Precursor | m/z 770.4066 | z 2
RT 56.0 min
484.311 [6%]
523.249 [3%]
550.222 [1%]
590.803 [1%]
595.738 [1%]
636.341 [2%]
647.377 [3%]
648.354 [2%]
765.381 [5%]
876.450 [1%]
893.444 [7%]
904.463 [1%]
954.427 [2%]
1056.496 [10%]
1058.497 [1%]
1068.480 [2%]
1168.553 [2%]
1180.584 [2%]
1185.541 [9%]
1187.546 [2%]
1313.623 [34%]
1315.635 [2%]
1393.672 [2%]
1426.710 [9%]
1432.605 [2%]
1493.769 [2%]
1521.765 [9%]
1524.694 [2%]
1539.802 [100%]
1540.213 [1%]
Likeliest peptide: LLKEYQELM(diox)NVK (probable)
Mods: dioxidation on M9; Monoisotopic mass: 1538.8014 Da; Cleavages seen: 9 of 11; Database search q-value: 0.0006
Explained peaks:
m/z 484.31: b4
m/z 523.25: y4
m/z 590.80: b9++
m/z 636.34: y5
m/z 647.38: b5
m/z 765.38: y6
m/z 893.44: y7
m/z 904.46: b7
m/z 1056.50: y8
m/z 1180.58: b9
m/z 1185.54: y9
m/z 1313.62: y10
m/z 1426.71: y11
m/z 1539.80: parent

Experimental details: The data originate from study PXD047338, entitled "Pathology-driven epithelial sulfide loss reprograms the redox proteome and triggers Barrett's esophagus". The sample was taken from Homo sapiens. Sample details: material: esophageal biopsy. The protein sample was treated with trypsin for digestion. The spectra were recorded on timsTOF Pro 2.